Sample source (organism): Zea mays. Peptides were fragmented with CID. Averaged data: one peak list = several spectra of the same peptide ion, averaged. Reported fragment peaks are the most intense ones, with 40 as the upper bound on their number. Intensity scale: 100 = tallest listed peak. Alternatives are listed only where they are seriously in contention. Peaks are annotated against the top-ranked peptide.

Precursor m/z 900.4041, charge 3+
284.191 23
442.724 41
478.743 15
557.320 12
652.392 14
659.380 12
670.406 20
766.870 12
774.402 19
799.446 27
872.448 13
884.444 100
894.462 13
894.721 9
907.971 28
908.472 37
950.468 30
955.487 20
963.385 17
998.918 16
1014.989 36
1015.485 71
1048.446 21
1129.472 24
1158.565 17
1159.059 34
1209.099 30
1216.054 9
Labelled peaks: {"y7": 659.380, "y8": 774.402, "y20^2": 1129.472, "b17^2": 963.385, "prec-NH3^3": 894.721}
Proposed peptide: VGDGLYVC(cam)GDHWC(cam)SATFDGALVSGR
Conf.: 0.60
Next best: something unlisted (prob. 0.40)